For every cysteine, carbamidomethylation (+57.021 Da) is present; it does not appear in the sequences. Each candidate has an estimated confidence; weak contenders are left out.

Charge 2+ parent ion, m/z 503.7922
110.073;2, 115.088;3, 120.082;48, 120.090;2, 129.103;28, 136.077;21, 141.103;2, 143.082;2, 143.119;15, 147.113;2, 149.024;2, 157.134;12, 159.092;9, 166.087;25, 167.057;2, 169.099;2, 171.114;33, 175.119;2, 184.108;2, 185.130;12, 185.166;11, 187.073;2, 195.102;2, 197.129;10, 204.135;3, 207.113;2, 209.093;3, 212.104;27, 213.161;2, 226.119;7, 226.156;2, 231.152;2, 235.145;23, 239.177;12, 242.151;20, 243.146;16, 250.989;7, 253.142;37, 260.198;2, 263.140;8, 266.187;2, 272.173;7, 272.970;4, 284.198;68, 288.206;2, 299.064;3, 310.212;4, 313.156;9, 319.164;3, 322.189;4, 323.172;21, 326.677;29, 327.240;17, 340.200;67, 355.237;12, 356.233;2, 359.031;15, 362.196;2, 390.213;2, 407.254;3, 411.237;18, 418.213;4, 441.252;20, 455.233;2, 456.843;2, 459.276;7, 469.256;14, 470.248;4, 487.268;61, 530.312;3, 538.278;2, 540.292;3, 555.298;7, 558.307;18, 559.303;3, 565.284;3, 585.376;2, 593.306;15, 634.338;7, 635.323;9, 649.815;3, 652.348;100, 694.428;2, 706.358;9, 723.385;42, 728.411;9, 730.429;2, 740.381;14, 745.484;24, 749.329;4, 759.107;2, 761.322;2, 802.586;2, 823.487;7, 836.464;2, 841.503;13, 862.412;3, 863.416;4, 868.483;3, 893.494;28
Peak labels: y1 +F 166.087; y2 +F 313.156; y3 +K 441.252; y4 +N 555.298; y5 +P 652.348; y5^2 326.677; y6 +A 723.385; y6^2 362.196; y7 +L 836.464; y8 +G 893.494; b2 +LG 171.114; b3 +L 284.198; b4 +A 355.237; b7 +PNK 694.428; b8 +F 841.503; y5-17 635.323; y6-17 706.358; b3-18 266.187; b8-18 823.487; a2 143.119; a4 327.240; internal-AP-28 141.103; internal-LA-28 157.134; internal-AP 169.099; internal-PN-28 184.108; internal-LA 185.130; internal-PN 212.104; internal-GLA 242.151; internal-NK 243.146; internal-PNK 340.200; internal-NKF 390.213; internal-APNK 411.237; internal-PNKF 487.268; imm(F) 120.082
Likeliest peptide: LGLAPNKFF
Reliability: 99%
PTMs: none; Calculated monoisotopic mass: 1005.5648 Da; Error: +5.1 ppm; Cleavages seen: 8 of 8; Observed mass: 1005.570 Da; Order taken from the database: none

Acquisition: Sample species: Homo sapiens. The fragmentation method was HCD.